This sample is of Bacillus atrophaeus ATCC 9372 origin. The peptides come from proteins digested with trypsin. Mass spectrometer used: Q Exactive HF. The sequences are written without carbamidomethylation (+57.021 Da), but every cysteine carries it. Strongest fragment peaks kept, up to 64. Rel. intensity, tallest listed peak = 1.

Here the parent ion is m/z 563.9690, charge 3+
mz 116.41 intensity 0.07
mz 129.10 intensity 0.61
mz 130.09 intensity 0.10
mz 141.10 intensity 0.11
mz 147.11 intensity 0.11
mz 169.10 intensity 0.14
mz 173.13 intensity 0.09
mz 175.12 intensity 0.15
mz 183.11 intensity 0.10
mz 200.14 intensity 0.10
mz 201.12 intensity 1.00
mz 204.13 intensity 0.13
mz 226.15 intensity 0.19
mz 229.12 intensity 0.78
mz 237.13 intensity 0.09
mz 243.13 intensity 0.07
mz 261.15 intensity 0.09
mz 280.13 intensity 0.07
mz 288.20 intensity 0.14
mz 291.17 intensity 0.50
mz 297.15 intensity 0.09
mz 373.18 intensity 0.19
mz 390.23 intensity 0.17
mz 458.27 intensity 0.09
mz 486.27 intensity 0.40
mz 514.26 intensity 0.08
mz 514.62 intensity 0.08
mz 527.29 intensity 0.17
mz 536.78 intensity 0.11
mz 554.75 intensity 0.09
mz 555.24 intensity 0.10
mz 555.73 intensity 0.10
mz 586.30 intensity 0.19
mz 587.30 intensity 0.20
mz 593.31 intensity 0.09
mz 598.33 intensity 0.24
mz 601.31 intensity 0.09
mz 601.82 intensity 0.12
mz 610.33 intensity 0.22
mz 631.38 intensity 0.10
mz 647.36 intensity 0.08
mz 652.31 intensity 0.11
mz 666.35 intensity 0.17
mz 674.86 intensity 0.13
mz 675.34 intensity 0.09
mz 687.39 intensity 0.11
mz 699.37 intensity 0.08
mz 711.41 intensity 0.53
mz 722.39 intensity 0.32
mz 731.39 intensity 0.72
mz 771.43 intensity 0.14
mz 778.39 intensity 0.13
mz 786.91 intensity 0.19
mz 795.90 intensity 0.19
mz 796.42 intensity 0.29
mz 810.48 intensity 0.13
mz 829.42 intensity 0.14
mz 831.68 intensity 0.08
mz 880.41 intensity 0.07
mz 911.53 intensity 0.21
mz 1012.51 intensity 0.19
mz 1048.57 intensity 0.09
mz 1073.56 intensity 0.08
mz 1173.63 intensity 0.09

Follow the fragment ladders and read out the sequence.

Precursor: m/z 563.9690; charge: 3+; neutral mass: 1688.885 Da.

y-ion series, C-terminus onward, starting at 19.018 (water plus a proton):
y1 147.11: +128.09 = K
y2 204.13: +57.02 = G
y3 291.17: +87.04 = S
y4 390.23: +99.06 = V
y5 527.29: +137.06 = H
y6 598.33: +71.04 = A
y7 711.41: +113.08 = L/I
y8 810.48: +99.07 = V
y9 911.53: +101.05 = T
y10 1048.57: +137.04 = H
What is left from the last y ion to MH+: 641.32 = residues not identified by this step

b fragments, read from the N-terminus, starting with one proton (1.007):
b2 229.12: +228.11 = a gap consistent with D + L/I, or E + V, or M + P
b? 880.41: +651.29 = residues not identified by this step

Joining the ladders at b 229.12 and y 1048.57: 413.21 = residues not identified by this step

Together the steps give [gap 228.11][gap 413.21]HTVLAHVSGK, with each open stretch written as its mass. Read L as L or I.

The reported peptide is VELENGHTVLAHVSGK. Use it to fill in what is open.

Gap 228.11 -> VE (228.111)
Gap 413.21 -> LENG (413.191)
Total: 1688.885 Da calculated, 1688.885 Da from the precursor.

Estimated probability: 99%
Assigned peaks: 129.10 (y1-H2O); 130.09 (y1-NH3); 147.11 (y1); 201.12 (a2); 204.13 (y2); 229.12 (b2); 237.13 (int(HV)); 243.13 (int(EL)); 291.17 (y3); 390.23 (y4); 527.29 (y5); 598.33 (y6); 601.82 (y12-NH3 2+); 610.33 (y12 2+); 666.35 (y13-NH3 2+); 674.86 (y13 2+); 711.41 (y7); 722.39 (y14-H2O 2+); 731.39 (y14 2+); 786.91 (y15-H2O 2+); 795.90 (y15 2+); 810.48 (y8); 880.41 (b8); 911.53 (y9); 1048.57 (y10)